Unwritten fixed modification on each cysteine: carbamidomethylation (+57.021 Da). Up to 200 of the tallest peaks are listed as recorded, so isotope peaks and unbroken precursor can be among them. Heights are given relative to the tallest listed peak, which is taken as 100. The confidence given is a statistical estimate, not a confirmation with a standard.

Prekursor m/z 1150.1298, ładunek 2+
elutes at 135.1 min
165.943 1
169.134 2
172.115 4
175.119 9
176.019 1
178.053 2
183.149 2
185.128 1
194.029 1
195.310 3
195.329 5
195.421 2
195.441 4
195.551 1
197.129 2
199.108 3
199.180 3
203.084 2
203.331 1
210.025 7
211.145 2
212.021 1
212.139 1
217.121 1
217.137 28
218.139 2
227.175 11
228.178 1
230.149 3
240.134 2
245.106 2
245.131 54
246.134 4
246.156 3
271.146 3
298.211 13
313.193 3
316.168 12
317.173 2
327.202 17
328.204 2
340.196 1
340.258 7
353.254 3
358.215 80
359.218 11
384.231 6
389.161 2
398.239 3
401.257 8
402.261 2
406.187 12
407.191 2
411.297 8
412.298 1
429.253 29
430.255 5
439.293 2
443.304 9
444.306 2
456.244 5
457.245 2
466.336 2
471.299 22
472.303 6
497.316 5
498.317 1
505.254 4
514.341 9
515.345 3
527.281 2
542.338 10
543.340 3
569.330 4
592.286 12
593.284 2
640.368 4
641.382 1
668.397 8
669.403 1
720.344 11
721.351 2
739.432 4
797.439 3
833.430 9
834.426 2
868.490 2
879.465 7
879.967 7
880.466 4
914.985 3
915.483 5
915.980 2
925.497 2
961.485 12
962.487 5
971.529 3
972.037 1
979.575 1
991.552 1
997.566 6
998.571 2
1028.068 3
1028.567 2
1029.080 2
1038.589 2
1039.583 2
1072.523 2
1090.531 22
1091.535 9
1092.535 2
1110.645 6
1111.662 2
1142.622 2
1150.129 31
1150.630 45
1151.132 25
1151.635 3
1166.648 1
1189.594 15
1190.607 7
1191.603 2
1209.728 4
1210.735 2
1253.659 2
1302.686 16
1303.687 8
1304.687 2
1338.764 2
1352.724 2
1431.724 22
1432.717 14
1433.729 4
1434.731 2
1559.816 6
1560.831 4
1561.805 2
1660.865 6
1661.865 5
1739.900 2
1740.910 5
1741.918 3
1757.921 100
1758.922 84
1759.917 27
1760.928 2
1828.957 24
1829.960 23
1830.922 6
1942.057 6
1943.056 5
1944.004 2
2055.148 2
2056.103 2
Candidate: MILLAPTKELVEQLQSVCAR (0.99)
Molecular formula: C100H175N27O30S2 | Calculated mass: 2298.2440 Da | Error: +0.5 ppm | Explained intensity: 85% | Source protein: Dead/DEAH box helicase-like protein (LtaPh_0908600, A0A640KF27) | Protein's organism: Leishmania tarentolae | Observed mass: 2298.245 Da | Stretches of unproven order: M1-I2
Fragment annotation: 175.119 y1, 185.128 internal LA, 199.108 internal PT, 199.180 internal IL-CO, 212.139 internal TK-H2O, 217.137 a2, 218.139 a2+i, 227.175 internal IL, 228.178 internal IL+i, 230.149 internal TK, 245.131 b2, 246.134 b2+i, 246.156 y2, 298.211 internal LLA, 327.202 internal PTK, 328.204 internal PTK+i, 340.258 internal ILL, 358.215 b3, 359.218 b3+i, 389.161 y3-NH3, 398.239 internal APTK, 406.187 y3, 407.191 y3+i, 411.297 internal ILLA, 412.298 internal ILLA+i, 443.304 a4, 444.306 a4+i, 456.244 internal PTKE, 457.245 internal PTKE+i, 471.299 b4, 472.303 b4+i, 505.254 y4, 514.341 a5, 515.345 a5+i, 542.338 b5, 543.340 b5+i, 569.330 internal PTKEL, 592.286 y5, 593.284 y5+i, 668.397 internal PTKELV, 669.403 internal PTKELV+i, 720.344 y6, 721.351 y6+i, 833.430 y7, 879.465 y15²⁺, 879.967 y15²⁺+i, 880.466 y15²⁺+2i, 914.985 y16²⁺, 915.483 y16²⁺+i, 915.980 y16²⁺+2i, 961.485 y8, 962.487 y8+i, 971.529 y17²⁺, 972.037 y17²⁺+i, 979.575 b9-H2O, 997.566 b9, 998.571 b9+i, 1028.068 y18²⁺, 1028.567 y18²⁺+i, 1072.523 y9-H2O, 1090.531 y9, 1091.535 y9+i, 1092.535 y9+2i, 1110.645 b10, 1150.129 precursor²⁺, 1150.630 precursor²⁺+i, 1151.132 precursor²⁺+2i, 1151.635 precursor²⁺+3i, 1189.594 y10, 1190.607 y10+i, 1191.603 y10+2i, 1209.728 b11, 1210.735 b11+i, 1302.686 y11, 1303.687 y11+i, 1304.687 y11+2i, 1338.764 b12, 1431.724 y12, 1432.717 y12+i, 1433.729 y12+2i, 1434.731 y12+3i, 1559.816 y13, 1560.831 y13+i, 1660.865 y14, 1661.865 y14+i, 1739.900 y15-H2O, 1740.910 y15-NH3, 1741.918 y15-NH3+i, 1757.921 y15, 1758.922 y15+i, 1759.917 y15+2i, 1760.928 y15+3i, 1828.957 y16, 1829.960 y16+i, 1942.057 y17, 1943.056 y17+i, 2055.148 y18

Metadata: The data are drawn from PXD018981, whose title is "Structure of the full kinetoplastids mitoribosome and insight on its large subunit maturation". The study's record names Leishmania tarentolae and Trypanosoma cruzi cruzi. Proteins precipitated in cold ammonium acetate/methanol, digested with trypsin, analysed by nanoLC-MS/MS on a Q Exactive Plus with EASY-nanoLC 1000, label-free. Proteins were digested with trypsin. Which fragmentation method? HCD.